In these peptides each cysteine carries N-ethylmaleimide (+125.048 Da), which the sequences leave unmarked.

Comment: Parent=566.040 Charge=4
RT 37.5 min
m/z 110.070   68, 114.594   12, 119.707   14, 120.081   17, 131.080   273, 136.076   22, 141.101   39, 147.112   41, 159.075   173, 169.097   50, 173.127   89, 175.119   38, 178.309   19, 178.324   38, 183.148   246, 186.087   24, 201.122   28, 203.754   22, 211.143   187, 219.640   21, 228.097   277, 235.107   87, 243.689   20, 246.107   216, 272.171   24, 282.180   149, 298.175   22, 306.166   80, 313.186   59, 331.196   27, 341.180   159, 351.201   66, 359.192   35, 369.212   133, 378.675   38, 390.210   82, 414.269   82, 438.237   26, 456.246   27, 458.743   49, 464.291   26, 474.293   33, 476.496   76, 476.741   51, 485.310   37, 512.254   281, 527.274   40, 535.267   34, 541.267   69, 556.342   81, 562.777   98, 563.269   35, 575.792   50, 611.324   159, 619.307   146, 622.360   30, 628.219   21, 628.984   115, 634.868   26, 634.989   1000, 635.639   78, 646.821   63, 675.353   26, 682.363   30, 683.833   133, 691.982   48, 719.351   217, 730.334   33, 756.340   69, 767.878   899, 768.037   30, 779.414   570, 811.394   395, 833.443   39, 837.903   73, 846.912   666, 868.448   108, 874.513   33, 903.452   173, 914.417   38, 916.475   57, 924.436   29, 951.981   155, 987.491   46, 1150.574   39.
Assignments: 175.12 y(1) +R; 272.17 y(2) +P; 611.32 y(5) +PNQ; 306.17 y(5)^2; 682.36 y(6) +A; 779.41 y(7) +P; 390.21 y(7)^2; 916.48 y(8) +H; 458.74 y(8)^2; 527.27 y(9)^2 +H; 1150.57 y(10) +P; 575.79 y(10)^2; 619.31 y(11)^2 +S; 683.83 y(12)^2 +E; 719.35 y(13)^2 +A; 767.88 y(14)^2 +P; 512.25 y(14)^3; 811.39 y(15)^2 +S; 541.27 y(15)^3; 846.91 y(16)^2 +A; 903.45 y(17)^2 +L; 951.98 y(18)^2 +P; 634.99 y(18)^3; 159.08 b(2) +SA; 246.11 b(3) +S; 359.19 b(4) +L; 456.25 b(5) +P; 837.90 y(16)-18^2; 228.10 b(3)-18; 341.18 b(4)-18; 438.24 b(5)-18; 622.36 b(7)-18; 131.08 a(2); 331.20 a(4); 141.10 int. PA-28; 169.10 int. PA; 173.13 int. SL-28; 183.15 int. LP-28; 201.12 int. SL; 211.14 int. LP; 282.18 int. PLA; 298.18 int. SLP; 369.21 int. ASLP; 110.07 imm. H
Proposed peptide: SASLPLASPAESPHHPAPNQPR
Assignment confidence: very strong
Mods: none
Cleavages seen: 18 of 21
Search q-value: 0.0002
Residues the ladder does not order: S1-A2, P18-Q20

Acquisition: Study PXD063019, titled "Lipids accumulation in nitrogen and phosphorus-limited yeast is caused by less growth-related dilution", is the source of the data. Organisms in this study: Yarrowia lipolytica and Rhodotorula toruloides. Conditions of this sample: strain: IFO0880; material: cells; method: label-free data-dependent acquisition, Orbitrap Fusion Lumos. Digested with trypsin. Ion dissociation was performed by HCD.